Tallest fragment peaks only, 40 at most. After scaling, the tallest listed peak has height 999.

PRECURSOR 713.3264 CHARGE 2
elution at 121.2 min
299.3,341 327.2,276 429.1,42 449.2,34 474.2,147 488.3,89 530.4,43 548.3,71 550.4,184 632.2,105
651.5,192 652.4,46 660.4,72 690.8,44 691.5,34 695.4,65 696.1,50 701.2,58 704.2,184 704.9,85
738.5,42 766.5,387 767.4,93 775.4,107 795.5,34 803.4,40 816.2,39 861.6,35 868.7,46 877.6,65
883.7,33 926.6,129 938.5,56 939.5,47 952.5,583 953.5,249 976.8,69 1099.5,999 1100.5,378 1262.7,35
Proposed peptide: YYFWDYGNGLK
Confidence: high
Formula: C71H88N14O18; Explained intensity: 80%; Observed mass: 1424.638 Da
Fragment annotation:
1099.5 → y9+
952.5 → y8+
766.5 → y7+
1100.5 → y9+ isotope
299.3 → a2+ or y3-H2O+
327.2 → b2+
953.5 → y8+ isotope
651.5 → y6+
704.2 → prec-H2O++
550.4 → y9++
474.2 → b3+
775.4 → b5+
632.2 → y10++ or a4+
767.4 → y7+ isotope
488.3 → y5+
660.4 → b4+
938.5 → b6+
652.4 → y6+ isotope

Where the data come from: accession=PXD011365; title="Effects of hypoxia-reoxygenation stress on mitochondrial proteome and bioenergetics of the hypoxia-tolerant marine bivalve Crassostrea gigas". The sample analysed here came from Magallana gigas. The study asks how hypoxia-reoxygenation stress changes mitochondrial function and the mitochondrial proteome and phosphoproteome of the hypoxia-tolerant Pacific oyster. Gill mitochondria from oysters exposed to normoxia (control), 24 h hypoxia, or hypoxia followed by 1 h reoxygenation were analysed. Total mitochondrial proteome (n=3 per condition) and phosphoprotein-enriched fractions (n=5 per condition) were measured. Recorded for this sample: material: gill mitochondria; extract: phosphoprotein-enriched mitochondrial proteins. Enzyme: trypsin. Fragmentation mode: CID. Fragments were measured at unit resolution, so match them within 0.5 m/z.